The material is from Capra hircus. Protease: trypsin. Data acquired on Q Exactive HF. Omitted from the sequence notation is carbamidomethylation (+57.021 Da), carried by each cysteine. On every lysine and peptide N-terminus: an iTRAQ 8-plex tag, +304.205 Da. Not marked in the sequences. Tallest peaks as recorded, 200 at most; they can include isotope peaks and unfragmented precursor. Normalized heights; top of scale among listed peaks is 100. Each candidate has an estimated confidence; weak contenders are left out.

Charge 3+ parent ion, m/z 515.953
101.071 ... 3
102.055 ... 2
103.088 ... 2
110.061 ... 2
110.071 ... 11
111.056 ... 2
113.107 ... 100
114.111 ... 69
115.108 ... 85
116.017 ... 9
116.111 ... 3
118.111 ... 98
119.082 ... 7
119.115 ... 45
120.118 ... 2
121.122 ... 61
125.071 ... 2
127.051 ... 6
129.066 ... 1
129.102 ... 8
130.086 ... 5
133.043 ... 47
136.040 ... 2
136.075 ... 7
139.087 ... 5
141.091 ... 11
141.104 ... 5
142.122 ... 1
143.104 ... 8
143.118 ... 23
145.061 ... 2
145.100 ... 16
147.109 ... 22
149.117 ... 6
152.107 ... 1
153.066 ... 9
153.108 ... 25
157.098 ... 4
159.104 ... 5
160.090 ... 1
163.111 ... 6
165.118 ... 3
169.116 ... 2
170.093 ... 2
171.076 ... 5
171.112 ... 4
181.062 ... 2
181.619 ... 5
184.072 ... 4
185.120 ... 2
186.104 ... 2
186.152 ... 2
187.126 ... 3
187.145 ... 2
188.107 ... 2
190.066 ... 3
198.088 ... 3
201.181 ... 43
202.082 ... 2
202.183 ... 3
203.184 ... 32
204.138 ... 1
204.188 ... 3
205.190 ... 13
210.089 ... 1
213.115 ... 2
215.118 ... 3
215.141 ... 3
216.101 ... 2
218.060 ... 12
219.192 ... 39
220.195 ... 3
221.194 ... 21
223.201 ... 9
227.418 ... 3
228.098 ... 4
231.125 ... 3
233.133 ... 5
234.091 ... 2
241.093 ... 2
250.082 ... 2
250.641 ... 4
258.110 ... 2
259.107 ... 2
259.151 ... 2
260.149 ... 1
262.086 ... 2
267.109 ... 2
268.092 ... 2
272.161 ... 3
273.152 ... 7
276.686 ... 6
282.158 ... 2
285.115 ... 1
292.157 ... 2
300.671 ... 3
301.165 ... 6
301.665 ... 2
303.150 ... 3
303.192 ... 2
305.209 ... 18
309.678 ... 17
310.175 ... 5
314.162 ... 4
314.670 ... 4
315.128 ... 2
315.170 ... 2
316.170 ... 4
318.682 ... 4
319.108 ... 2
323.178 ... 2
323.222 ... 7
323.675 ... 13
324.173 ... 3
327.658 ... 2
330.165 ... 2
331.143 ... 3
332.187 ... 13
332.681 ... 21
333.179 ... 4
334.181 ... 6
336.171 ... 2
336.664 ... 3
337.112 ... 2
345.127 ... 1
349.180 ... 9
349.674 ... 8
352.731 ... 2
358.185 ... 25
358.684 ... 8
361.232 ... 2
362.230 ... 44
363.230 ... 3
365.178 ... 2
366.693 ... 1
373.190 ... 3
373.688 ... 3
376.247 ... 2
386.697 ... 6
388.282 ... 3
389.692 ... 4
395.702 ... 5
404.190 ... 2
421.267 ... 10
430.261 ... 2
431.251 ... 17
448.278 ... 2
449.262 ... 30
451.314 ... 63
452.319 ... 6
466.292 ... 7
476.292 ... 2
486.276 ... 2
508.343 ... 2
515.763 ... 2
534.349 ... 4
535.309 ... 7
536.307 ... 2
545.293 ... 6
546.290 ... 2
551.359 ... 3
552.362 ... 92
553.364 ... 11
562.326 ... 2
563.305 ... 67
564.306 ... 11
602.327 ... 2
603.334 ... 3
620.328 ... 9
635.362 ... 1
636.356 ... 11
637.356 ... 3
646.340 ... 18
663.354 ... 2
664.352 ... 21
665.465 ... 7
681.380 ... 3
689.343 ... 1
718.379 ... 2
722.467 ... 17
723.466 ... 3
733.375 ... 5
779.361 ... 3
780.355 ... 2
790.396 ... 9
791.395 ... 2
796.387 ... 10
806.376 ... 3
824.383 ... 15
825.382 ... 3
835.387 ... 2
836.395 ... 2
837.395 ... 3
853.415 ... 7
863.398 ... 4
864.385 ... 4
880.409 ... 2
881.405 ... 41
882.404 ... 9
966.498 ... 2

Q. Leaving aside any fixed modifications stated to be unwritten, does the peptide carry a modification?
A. No, none to report.

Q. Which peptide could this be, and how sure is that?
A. GSNTCGITK
Assignment confidence: 0.99

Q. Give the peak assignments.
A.
| m/z | ion |
|---|---|
| 113.107 | tag reporter |
| 114.111 | tag reporter |
| 115.108 | tag reporter |
| 116.111 | tag reporter |
| 118.111 | tag reporter |
| 119.115 | tag reporter |
| 120.118 | tag reporter |
| 121.122 | tag reporter |
| 133.043 | Imm-C(cam) |
| 276.686 | y2^2 |
| 305.209 | whole tag |
| 331.143 | internal-CGI |
| 352.731 | y4-H2O^2 |
| 362.230 | b1 |
| 363.230 | b1 13C |
| 421.267 | a2 |
| 431.251 | b2-H2O |
| 449.262 | b2 |
| 451.314 | y1 |
| 452.319 | y1 13C |
| 534.349 | y2-H2O |
| 535.309 | a3 |
| 545.293 | b3-H2O |
| 552.362 | y2 |
| 553.364 | y2 13C |
| 563.305 | b3 |
| 564.306 | b3 13C |
| 636.356 | a4 |
| 637.356 | a4 13C |
| 646.340 | b4-H2O |
| 664.352 | b4 |
| 722.467 | y4 |
| 723.466 | y4 13C |
| 796.387 | a5 |
| 806.376 | b5-H2O |
| 824.383 | b5 |
| 825.382 | b5 13C |
| 863.398 | b6-H2O |
| 864.385 | b6-NH3 |
| 881.405 | b6 |
| 882.404 | b6 13C |

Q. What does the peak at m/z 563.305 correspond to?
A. For m/z 563.305, the assignment is b3: the first 3 residues (GSN), charge 1+.

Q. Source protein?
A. Cathepsin W (A0A8C2Y211), residues 421 to 429 (shared; other genes: 1).

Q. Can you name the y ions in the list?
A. y1, y2 and y4.